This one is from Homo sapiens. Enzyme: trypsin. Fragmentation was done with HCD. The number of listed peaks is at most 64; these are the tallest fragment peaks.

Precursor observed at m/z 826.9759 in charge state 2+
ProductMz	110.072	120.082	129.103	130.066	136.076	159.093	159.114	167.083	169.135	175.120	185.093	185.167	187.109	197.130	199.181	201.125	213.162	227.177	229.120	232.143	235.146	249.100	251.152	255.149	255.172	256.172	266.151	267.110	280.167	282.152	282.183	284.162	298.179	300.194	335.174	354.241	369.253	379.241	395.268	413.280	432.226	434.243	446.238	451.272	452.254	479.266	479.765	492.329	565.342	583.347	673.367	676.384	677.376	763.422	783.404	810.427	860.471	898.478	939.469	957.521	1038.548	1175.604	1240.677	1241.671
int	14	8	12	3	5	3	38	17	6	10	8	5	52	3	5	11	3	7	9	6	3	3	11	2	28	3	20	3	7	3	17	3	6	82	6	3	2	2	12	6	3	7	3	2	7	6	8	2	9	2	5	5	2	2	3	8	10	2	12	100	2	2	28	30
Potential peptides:
* SVILPSVPPSPQYIR, 99%
Modifications: none
Formula: C77H125N19O21
Share of listed intensity explained: 71%
Backbone bonds with an ion: 9 of 14
Source protein: Acetyl-coenzyme A thioesterase (ACOT12, Q8WYK0)
Measured neutral mass: 1651.937 Da
Residues whose order the peaks leave open: S1-V2, P5-V7, P11-Q12, Y13-I14
Fragment annotation: 957.521 y(8), 300.194 b(3), 187.109 b(2), 159.114 a(2), 1241.671 y(11) 13C, 1240.677 y(11), 266.151 int PSV-H2O, 167.083 int PS-H2O, 282.183 b(3)-H2O, 395.268 b(4)-H2O, 175.120 y(1), 860.471 y(7), 185.093 int PS, 280.167 int LPS-H2O, 434.243 y(3)-NH3, 227.177 int IL, 169.135 int VP-CO, 413.280 b(4), 298.179 int LPS, 479.266 y(8)++, 136.076 Imm-Y, 676.384 y(5), 185.167 int VI-CO, 199.181 int IL-CO, 284.162 int PSV, 197.130 int VP, 213.162 int VI, 451.272 y(3), 763.422 y(6)